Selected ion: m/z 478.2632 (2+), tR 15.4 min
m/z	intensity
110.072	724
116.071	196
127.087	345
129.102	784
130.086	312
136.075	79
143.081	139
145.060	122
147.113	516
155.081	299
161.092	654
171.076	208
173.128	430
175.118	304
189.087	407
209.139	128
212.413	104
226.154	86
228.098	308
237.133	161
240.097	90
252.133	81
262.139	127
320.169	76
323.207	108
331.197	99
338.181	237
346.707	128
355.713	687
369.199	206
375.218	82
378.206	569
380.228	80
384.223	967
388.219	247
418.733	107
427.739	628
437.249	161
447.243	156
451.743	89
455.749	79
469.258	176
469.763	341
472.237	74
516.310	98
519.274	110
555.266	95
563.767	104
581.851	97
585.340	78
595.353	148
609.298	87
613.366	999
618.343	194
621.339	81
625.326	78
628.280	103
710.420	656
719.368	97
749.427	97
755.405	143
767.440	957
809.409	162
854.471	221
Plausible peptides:
  TSGPPKGPSK, confident, 99%
Molecular formula: C41H70N12O14
Calculated mass: 954.5134 Da
Precursor error: -1.7 ppm
Matched intensity: 66%
Backbone bonds with an ion: 8 of 9
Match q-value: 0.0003
From protein: Cysteine-rich protein 2 (Crip2, Q9DCT8)
Location: 103-112
Neutral mass: 954.512 Da
Residues the ladder does not order: P8-S9
Peak annotations: [(613.37, "y6+"), (384.22, "y8++"), (767.44, "y8+"), (129.10, "y1-H2O+"), (355.71, "y7++"), (710.42, "y7+"), (161.09, "a2+"), (427.74, "y9++"), (147.11, "y1+"), (189.09, "b2+"), (127.09, "internal GP-CO"), (130.09, "y1-NH3+"), (228.10, "b3-H2O+"), (155.08, "internal GP"), (388.22, "y4+"), (854.47, "y9+"), (171.08, "b2-H2O+"), (469.26, "prec-H2O++"), (809.41, "b9+"), (595.35, "y6-H2O+"), (346.71, "y7-H2O++"), (145.06, "internal SG"), (323.21, "internal PPK"), (418.73, "y9-H2O++"), (331.20, "y3+"), (516.31, "y5+"), (749.43, "y8-H2O+"), (226.15, "internal PK"), (375.22, "y8-H2O++"), (252.13, "internal GPP"), (380.23, "internal GPPK"), (625.33, "b7+")]

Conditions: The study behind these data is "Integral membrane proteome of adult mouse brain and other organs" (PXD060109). Material from Mus musculus was analysed. Recorded for this sample: genotype: wild type; material: lung; extract: integral membrane fraction (carbonate-extracted); time: adult. Enzymatic digestion was performed using trypsin.